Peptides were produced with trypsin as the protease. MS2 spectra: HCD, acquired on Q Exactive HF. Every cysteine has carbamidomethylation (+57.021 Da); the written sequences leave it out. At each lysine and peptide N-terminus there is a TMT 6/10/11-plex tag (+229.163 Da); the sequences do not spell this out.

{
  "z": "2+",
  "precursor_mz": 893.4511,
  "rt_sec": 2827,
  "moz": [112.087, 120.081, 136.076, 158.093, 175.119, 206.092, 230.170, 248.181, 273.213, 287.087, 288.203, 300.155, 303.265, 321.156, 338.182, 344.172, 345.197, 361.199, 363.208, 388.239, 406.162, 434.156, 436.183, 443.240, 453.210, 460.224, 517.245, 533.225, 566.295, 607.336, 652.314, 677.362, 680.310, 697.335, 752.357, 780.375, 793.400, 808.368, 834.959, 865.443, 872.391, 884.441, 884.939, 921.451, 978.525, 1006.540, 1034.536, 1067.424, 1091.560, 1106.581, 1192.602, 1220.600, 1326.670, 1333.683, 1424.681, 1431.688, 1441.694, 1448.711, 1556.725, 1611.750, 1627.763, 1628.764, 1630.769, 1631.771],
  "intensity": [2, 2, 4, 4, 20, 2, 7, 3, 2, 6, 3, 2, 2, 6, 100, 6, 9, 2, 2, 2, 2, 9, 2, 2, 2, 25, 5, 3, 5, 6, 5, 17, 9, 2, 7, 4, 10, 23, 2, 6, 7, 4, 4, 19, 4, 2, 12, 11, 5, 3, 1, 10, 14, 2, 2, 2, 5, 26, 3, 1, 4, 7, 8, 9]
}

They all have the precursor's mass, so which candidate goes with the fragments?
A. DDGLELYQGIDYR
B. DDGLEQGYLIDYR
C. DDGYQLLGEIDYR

Answer: C
b and y ions matched in the spectrum: 13 for A, 13 for B and 21 for C.

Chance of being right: 0.99
Fragment annotation:
* 112.087 = imm(R-NH3)
* 136.076 = imm(Y)
* 158.093 = y1-NH3+
* 175.119 = y1+
* 230.170 = tag ion
* 300.155 = int(LGE)
* 321.156 = y2-NH3+
* 338.182 = y2+
* 345.197 = b1+
* 436.183 = y3-NH3+
* 453.210 = y3+
* 460.224 = b2+
* 517.245 = b3+
* 566.295 = y4+
* 652.314 = a4+
* 680.310 = b4+
* 752.357 = y6+
* 780.375 = a5+
* 808.368 = b5+
* 865.443 = y7+
* 884.441 = precursor-H2O++
* 884.939 = precursor-NH3++
* 921.451 = b6+
* 978.525 = y8+
* 1006.540 = a7+
* 1034.536 = b7+
* 1091.560 = b8+
* 1106.581 = y9+
* 1192.602 = a9+
* 1220.600 = b9+
* 1326.670 = y11+
* 1333.683 = b10+
* 1424.681 = y12-NH3+
* 1431.688 = b11-NH3+
* 1441.694 = y12+
* 1448.711 = b11+